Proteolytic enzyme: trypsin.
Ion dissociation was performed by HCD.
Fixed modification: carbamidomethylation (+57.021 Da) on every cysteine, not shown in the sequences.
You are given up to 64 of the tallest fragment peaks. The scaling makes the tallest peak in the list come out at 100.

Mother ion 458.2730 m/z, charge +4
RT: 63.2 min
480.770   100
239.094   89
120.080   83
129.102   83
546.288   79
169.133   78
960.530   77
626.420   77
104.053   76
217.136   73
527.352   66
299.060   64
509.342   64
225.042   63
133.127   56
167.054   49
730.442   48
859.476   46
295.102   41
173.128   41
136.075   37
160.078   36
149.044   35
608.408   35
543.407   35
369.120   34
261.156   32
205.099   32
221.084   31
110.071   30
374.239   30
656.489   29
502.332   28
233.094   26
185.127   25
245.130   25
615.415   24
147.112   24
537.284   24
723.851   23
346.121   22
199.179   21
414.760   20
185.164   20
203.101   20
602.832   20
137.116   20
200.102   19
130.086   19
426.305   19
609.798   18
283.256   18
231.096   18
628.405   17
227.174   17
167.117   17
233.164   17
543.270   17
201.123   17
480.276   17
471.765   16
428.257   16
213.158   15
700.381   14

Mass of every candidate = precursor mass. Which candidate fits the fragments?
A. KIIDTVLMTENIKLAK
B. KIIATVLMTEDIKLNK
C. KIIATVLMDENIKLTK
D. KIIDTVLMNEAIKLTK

Option B: KIIATVLMTEDIKLNK.

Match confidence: 99%
Ion assignments: M immonium 104.053; y1-H2O 129.102; y1-NH3 130.086; y1 147.112; b3-H2O++ 169.133; TV-CO internal 173.128; IA internal 185.127; VL-CO internal 185.164; II-CO internal 199.179; TV internal 201.123; TE-CO internal 203.101; MT-CO internal 205.099; VL internal 213.158; LM-CO internal 217.136; II internal 227.174; TE internal 231.096; MT internal 233.094; LM internal 245.130; y2 261.156; TED internal 346.121; y3 374.239; b4 426.305; y8-H2O++ 471.765; y8++ 480.770; y4 502.332; b5-H2O 509.342; b5 527.352; y9-H2O++ 537.284; y9++ 546.288; y10++ 602.832; b6-H2O 608.408; y5 615.415; b6 626.420; y6 730.442; y7 859.476; y8 960.530